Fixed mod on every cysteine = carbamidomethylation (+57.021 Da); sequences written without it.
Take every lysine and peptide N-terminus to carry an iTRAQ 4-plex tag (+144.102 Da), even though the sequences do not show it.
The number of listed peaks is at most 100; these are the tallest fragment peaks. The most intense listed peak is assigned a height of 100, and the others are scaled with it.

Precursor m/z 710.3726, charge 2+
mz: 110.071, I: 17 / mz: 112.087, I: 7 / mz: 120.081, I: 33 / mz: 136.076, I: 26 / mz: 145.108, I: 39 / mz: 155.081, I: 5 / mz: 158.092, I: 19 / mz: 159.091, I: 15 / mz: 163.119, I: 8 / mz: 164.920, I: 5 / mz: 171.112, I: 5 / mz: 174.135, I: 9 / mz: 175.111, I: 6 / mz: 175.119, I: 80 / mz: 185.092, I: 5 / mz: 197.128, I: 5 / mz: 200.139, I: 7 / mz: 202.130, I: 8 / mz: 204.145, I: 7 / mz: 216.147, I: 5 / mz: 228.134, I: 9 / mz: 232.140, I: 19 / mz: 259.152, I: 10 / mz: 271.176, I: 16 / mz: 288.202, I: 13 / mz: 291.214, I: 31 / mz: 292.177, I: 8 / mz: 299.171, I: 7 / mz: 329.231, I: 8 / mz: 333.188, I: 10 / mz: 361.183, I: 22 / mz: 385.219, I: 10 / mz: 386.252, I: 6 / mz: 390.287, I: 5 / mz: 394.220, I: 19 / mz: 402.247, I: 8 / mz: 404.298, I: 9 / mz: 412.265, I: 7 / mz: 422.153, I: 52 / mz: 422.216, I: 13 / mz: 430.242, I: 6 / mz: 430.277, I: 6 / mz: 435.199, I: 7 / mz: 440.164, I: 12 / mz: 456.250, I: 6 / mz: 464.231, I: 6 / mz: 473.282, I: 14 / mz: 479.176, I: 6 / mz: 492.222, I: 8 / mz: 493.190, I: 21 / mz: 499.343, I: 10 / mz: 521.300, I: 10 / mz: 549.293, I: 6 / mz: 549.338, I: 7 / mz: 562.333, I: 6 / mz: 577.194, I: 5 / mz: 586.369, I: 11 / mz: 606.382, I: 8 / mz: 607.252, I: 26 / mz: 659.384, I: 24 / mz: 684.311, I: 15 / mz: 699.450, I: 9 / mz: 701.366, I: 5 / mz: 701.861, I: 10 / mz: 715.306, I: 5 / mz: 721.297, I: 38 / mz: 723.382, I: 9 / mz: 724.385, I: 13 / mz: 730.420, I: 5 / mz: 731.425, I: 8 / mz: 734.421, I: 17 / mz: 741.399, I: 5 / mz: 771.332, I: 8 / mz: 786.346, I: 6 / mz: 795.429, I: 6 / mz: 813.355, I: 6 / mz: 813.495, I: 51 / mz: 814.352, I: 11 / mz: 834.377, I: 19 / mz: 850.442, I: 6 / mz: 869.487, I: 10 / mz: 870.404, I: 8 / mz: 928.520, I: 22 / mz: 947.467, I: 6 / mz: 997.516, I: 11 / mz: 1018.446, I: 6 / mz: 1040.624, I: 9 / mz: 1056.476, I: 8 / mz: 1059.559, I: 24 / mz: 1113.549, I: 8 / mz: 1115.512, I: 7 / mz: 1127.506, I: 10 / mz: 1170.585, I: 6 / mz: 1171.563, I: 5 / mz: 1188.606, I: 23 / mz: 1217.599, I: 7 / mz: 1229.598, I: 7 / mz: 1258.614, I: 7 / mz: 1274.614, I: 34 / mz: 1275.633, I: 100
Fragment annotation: y1 +R = 175.119, y2 +L = 288.202, y3 +N = 402.247, y4 +A = 473.282, y5 +L = 586.369, y6 +I = 699.450, y7 +N = 813.495, y8 +D = 928.520, y9 +M = 1059.559, y10 +E = 1188.606, b1 +S = 232.140, b2 +E = 361.183, b3 +M = 492.222, b4 +D = 607.252, b5 +N = 721.297, b6 +I = 834.377, b7 +L = 947.467, y1-17 = 158.092, y2-17 = 271.176, y3-17 = 385.219, y4-17 = 456.250, y10-18 = 1170.585, y10-17 = 1171.563, b9-17 = 1115.512, a1 = 204.145, a2 = 333.188, a3 = 464.231, prec-18^2+ = 701.366, prec-17^2+ = 701.861, int. LAN = 299.171, immonium R-17 = 112.087, intact tag = 145.108
Candidates, best first:
* SEMDNILANLR | 99%
Mods: only the fixed ones
Molecular formula: C56[13C]3H102N17[15N]O20S
Calculated monoisotopic mass: 1418.7309 Da
Source protein: Trifunctional enzyme subunit alpha, mitochondrial (Hadha, Q8BMS1)
Stretches of unproven order: none

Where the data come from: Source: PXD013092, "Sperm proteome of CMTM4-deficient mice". Organism of origin: Mus musculus. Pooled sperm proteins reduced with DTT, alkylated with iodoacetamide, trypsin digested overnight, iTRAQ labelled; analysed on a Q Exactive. The sample: material: sperm; itraq mix: Cmtm4 knockout and wild type. Proteolysis was carried out with trypsin. Spectra from Q Exactive.